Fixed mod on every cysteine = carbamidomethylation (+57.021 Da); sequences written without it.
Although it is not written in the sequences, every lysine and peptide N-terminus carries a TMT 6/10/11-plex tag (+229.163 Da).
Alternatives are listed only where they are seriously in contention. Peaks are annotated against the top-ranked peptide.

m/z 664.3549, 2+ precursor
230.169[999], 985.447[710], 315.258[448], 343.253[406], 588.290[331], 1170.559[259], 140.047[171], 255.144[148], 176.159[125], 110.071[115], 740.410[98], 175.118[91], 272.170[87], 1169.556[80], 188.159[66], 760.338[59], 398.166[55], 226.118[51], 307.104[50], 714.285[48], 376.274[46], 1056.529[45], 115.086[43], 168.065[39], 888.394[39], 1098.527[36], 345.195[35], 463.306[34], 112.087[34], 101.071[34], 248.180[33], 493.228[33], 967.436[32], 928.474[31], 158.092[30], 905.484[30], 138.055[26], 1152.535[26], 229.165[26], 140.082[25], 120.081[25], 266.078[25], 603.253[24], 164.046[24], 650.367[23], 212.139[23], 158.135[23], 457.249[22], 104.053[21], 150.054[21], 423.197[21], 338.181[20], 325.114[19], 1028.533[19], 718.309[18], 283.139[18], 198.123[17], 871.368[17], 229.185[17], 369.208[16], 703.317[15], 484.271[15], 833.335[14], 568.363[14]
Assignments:
- 230.169: intact tag
- 985.447: y9
- 315.258: a1
- 343.253: b1
- 588.290: y5
- 255.144: y2-17
- 740.410: b5
- 175.118: y1
- 272.170: y2
- 760.338: y7
- 398.166: internal PQGD
- 226.118: internal PQ
- 1056.529: b8
- 888.394: y8
- 112.087: R-17 immonium
- 101.071: Q immonium
- 493.228: y9^2+
- 967.436: y9-18
- 928.474: b7
- 158.092: y1-17
- 457.249: y4
- 104.053: M immonium
- 1028.533: a8
- 283.139: internal PQG
- 198.123: internal PQ-28
- 871.368: y8-17
- 703.317: y6
- 568.363: b3
Best candidate: IPQGDMGQPR
Estimated probability: 99%
Chemical formula: C53[13C]4H95N16[15N]O17S; Theoretical neutral mass: 1326.6917 Da; Error: +2.7 ppm; Bond coverage: 9 of 9; Species: Nematostella vectensis; Precursor neutral mass: 1326.695 Da; Order not shown by the fragments: none

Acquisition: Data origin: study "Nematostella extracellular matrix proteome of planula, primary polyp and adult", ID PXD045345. Source organism: Nematostella vectensis. Sample conditions: material: decellularized mesoglea (extracellular matrix). The sample was digested using trypsin. Instrument: Q Exactive.